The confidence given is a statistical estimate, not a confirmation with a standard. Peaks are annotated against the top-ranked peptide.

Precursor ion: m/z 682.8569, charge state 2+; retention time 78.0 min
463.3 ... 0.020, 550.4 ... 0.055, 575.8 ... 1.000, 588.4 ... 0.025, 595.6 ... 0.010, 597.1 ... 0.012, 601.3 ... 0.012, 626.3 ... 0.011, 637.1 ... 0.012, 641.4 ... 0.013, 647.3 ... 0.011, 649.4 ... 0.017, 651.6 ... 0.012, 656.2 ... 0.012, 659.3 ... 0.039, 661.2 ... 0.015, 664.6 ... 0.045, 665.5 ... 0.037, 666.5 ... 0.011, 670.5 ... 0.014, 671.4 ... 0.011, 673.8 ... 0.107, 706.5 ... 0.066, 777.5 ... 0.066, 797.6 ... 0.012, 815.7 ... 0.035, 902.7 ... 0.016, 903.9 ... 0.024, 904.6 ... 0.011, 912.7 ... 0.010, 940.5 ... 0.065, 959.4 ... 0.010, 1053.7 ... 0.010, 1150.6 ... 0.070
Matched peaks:
mz,ion
463.3,y3
550.4,y4
575.8,y10++
588.4,b5
649.4,y5
673.8,precursor-H2O++
706.5,y6
777.5,y7
815.7,b8
940.5,y8
1150.6,y10
Best match: LTPLYAGVSYDR(+10) - confident, 99%
Elemental formula: C56[13C]6H95N11[15N]4O19; Calculated monoisotopic mass: 1363.7011 Da; Precursor error: -1.4 ppm; Intensity explained: 80%; Protein match: Putative formate dehydrogenase SAV2309 (SAV2309, Q931G2); Protein's organism: Staphylococcus aureus; Observed mass: 1363.699 Da

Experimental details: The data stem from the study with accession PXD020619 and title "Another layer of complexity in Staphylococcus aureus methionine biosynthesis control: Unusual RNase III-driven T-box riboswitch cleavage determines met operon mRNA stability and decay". Species sampled: Staphylococcus aureus subsp. aureus str. Newman. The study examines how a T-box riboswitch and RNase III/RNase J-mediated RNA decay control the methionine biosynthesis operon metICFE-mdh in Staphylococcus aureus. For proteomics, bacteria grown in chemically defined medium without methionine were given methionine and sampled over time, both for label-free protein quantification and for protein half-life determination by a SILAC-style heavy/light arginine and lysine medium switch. The protein sample was treated with trypsin for digestion. Fragmentation mode: CID. Fragments were measured at unit resolution, so match them within 0.5 m/z.